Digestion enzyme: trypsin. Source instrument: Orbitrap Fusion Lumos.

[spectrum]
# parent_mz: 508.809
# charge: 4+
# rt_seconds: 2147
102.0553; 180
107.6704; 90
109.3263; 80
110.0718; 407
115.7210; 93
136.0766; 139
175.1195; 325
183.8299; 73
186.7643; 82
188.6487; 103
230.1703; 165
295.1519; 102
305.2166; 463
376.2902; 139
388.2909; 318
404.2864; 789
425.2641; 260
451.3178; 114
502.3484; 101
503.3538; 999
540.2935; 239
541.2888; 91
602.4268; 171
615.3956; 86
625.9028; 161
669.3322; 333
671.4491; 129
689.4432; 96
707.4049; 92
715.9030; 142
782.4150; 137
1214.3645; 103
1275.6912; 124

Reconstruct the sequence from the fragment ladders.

The neutral mass is 2031.207 Da for the 4+ precursor at m/z 508.809.

y series, reading in from the C-terminus, initial value water plus a proton (19.018):
y1 175.1195: +156.1017 = R
y3 425.2641: +250.1446 = a gap consistent with H + L/I
y4 540.2935: +115.0294 = D
y5 669.3322: +129.0387 = E
y6 782.4150: +113.0828 = L/I
Last y -> MH+ (whole peptide): 1249.80 = a stretch that the mass alone does not identify

b ions, from the N-terminus, starting at a proton (1.007):
b1 404.2864: +403.2791 = V with the terminal +304.21
b2 503.3538: +99.0674 = V
b3 602.4268: +99.0730 = V
b4 689.4432: +87.0164 = S

Joining the ladders at b 689.4432 and y 782.4150: 561.36 = a gap consistent with E + K(+304.21)

These steps get as far as [TMTpro]-VVVS{561.36}LED{250.1446}R, leaving the gaps open. Each L may be isoleucine.

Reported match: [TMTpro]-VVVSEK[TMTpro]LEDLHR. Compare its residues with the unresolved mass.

EK[TMTpro] weighs 561.345, for the gap of 561.36.
LH weighs 250.143, for the gap of 250.1446.
Its calculated mass is 2031.197 Da, and the precursor gives 2031.207.

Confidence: 99%
Labelled peaks: 102.0553 [E immonium] | 110.0718 [H immonium] | 175.1195 [y1] | 295.1519 [y2-NH3] | 305.2166 [whole tag] | 376.2902 [a1] | 404.2864 [b1] | 425.2641 [y3] | 503.3538 [b2] | 540.2935 [y4] | 602.4268 [b3] | 625.9028 [b6++] | 669.3322 [y5] | 671.4491 [b4-H2O] | 689.4432 [b4] | 715.9030 [y9++] | 782.4150 [y6]